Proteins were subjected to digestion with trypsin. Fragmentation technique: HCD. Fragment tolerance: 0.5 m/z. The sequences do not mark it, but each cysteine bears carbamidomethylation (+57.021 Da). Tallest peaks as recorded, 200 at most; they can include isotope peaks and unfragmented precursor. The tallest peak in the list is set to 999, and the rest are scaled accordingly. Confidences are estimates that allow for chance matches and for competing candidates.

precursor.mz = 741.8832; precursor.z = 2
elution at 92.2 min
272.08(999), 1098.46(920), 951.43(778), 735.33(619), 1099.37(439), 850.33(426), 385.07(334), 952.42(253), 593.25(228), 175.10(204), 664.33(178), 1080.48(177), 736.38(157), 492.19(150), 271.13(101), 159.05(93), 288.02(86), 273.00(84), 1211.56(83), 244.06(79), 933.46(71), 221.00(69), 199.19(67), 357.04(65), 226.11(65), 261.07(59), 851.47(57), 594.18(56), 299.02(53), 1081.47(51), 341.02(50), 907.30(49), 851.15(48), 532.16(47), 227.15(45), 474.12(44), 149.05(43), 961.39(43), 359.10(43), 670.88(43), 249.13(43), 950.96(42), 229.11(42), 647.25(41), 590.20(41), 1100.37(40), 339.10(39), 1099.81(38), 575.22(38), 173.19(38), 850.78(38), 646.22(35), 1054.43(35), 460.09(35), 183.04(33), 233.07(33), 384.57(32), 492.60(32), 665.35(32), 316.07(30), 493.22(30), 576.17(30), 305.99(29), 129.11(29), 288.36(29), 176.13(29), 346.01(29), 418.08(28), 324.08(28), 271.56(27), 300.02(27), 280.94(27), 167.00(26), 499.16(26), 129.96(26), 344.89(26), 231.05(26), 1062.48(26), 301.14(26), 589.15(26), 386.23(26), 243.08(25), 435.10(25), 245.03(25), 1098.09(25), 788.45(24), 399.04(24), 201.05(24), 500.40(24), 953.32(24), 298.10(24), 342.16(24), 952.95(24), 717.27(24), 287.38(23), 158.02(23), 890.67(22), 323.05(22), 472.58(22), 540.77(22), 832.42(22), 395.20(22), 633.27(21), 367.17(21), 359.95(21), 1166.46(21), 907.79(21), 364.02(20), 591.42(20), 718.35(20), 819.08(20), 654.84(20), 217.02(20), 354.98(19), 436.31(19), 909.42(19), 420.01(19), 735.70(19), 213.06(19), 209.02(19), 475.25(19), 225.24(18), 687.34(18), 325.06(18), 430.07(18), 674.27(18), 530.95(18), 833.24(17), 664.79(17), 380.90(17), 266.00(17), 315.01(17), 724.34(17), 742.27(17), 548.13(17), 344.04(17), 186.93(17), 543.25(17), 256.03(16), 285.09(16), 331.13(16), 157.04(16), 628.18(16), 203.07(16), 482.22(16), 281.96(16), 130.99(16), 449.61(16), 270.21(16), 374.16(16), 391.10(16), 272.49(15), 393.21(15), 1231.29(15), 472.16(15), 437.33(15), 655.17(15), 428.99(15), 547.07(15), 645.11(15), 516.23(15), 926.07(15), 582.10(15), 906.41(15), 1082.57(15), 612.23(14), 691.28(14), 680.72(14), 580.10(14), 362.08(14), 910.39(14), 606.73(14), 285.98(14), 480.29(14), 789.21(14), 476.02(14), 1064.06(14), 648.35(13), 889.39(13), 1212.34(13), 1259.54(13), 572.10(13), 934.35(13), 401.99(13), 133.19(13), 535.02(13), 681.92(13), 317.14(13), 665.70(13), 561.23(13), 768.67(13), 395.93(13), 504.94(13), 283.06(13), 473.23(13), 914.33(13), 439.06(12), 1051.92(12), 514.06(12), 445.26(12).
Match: (carb)-DLLFTDAATGFLR
ID confidence: 90%
Modifications: carbamylation on the N-terminus
Theoretical neutral mass: 1481.7514 Da
Intensity explained: 61%
Bond coverage: 12 of 12
Measured neutral mass: 1481.752 Da
Assigned peaks:
y1-NH3: 158.02
b1: 159.05
y1: 175.10
a2: 244.06
y2-NH3: 271.13
b2: 272.08
y2: 288.02
a3: 357.04
b3-H2O: 367.17
b3: 385.07
b3 iso1: 386.23
y3: 435.10
y4: 492.19
b4: 532.16
y5-H2O: 575.22
y5: 593.25
y5 iso1: 594.18
b5: 633.27
y6-NH3: 647.25
y6-NH3 iso1: 648.35
y6: 664.33
y7: 735.33
y8-H2O: 832.42
y8: 850.33
y9-H2O: 933.46
y9: 951.43
y9 iso1: 952.42
y10-H2O: 1080.48
y10: 1098.46
y10 iso1: 1099.37
y11: 1211.56